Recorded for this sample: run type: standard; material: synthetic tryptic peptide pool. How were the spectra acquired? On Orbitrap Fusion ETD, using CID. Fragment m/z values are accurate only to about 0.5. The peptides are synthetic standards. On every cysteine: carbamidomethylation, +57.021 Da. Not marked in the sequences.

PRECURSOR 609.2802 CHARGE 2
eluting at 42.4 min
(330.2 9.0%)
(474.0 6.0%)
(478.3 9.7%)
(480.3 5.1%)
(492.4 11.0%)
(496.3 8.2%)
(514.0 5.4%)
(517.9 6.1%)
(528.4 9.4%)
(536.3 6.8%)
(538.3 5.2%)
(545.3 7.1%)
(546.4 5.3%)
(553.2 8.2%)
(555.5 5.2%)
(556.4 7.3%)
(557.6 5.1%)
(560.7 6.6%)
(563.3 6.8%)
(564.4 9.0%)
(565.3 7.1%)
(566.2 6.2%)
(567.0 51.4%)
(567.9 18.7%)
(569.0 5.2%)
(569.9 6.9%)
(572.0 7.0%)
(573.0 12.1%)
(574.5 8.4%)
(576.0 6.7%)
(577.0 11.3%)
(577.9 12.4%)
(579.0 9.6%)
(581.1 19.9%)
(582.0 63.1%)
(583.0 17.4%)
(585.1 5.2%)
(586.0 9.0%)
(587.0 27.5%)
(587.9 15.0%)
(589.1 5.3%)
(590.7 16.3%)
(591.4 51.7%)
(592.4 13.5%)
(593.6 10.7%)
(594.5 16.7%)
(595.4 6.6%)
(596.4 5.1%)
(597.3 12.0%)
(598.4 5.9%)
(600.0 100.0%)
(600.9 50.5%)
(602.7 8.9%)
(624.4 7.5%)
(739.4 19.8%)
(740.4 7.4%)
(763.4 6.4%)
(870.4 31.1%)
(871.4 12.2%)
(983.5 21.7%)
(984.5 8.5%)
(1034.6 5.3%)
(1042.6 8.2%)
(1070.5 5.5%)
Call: FSIMDFNSEK (confidence 0.99)
Formula: C54H80N12O18S | Mass error: +2.0 ppm | Explained intensity: 29% | Cleavages seen: 5 of 9 | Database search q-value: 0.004 | Peptide ends: one end was not made by the enzyme
Fragment assignments:
600.0,parent-H2O^2+
870.4,y7
983.5,y8
739.4,y6
594.5,b5
871.4,y7 M+1
492.4,y8^2+
330.2,b3-H2O
984.5,y8 M+1
624.4,y5
740.4,y6 M+1
595.4,b5 M+1
1070.5,y9